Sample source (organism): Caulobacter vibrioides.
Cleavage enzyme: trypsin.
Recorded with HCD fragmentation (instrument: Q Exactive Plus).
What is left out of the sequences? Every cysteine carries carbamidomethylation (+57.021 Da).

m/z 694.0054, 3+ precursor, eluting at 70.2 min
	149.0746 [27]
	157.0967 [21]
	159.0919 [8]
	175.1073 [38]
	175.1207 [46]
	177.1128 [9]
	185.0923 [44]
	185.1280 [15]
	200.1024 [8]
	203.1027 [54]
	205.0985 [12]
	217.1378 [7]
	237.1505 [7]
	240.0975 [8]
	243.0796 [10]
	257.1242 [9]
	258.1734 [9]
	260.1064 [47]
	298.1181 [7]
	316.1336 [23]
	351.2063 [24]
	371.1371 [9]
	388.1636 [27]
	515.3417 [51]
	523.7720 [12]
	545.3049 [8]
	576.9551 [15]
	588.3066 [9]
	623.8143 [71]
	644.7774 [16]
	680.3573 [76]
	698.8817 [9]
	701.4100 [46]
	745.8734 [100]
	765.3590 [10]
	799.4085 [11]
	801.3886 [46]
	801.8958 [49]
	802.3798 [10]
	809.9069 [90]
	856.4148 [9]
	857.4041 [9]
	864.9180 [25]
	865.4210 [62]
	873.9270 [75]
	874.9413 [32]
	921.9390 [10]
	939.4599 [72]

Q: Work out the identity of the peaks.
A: {"y1": 175.1207, "y4": 515.3417, "y4++": 258.1734, "y6": 701.4100, "y6++": 351.2063, "y9++": 523.7720, "y10++": 588.3066, "y11++": 623.8143, "y12++": 680.3573, "y13++": 745.8734, "y14++": 809.9069, "y15++": 873.9270, "y16++": 939.4599, "b2": 203.1027, "y7-NH3": 799.4085, "y14-NH3++": 801.3886, "y15-H2O++": 864.9180, "y15-NH3++": 865.4210, "b2-H2O": 185.0923, "b3-H2O": 316.1336, "a2": 175.1073, "int(IA)": 185.1280, "int(QQ)": 257.1242, "int(MQ)": 260.1064, "int(MQQ)": 388.1636, "y14-NH3++ M+1": 801.8958}

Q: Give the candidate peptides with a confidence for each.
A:
- TTMQQMIAEMVDADIARR - very strong, 99%

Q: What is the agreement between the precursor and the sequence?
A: Calculated m/z 694.0043 implies an error of +1.6 ppm.

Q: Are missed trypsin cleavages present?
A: 1, C-terminal to R17.